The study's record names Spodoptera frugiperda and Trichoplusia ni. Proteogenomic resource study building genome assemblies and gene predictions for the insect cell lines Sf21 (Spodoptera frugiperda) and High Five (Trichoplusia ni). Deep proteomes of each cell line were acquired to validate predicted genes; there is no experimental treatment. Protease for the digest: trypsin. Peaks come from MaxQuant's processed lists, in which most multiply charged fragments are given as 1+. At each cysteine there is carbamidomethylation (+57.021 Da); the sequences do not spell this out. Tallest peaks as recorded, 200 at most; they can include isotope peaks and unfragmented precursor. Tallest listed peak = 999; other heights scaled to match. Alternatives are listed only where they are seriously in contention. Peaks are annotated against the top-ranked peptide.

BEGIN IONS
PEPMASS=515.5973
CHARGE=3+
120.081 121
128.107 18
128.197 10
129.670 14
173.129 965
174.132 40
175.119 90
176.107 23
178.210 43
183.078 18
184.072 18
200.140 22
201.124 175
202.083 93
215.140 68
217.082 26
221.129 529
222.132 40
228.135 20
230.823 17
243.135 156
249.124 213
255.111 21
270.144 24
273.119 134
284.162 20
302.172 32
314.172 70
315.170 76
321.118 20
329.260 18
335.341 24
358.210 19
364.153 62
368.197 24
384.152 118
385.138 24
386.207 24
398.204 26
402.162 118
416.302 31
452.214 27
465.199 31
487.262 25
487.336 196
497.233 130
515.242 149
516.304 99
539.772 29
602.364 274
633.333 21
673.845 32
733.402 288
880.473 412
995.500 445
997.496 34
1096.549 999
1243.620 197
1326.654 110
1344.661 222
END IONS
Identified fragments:
175.119: y1
416.302: y3
487.336: y4
602.364: y5
733.402: y6
880.473: y7
995.500: y8
1096.549: y9
1243.620: y10
1344.661: y11
201.124: b2
302.172: b3
200.140: y3-NH3^2
539.772: y9-H2O^2
1326.654: y11-H2O
284.162: b3-H2O
173.129: a2
215.140: internal-IT
217.082: internal-TD
221.129: internal-TF-CO
249.124: internal-TF
364.153: internal-FTD
465.199: internal-TFTD
120.081: immonium F
174.132: a2 isotope
222.132: internal-TF-CO isotope
Putative IDs: {"SITFTDFMDALKR": "99%"}
Calculated mass: 1543.7705 Da | Cleavages seen: 10 of 12 | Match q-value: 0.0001 | Source protein: Spastin (LOC113498661, A0A7E5W216) | Position in protein: 633-645 | Precursor neutral mass: 1543.770 Da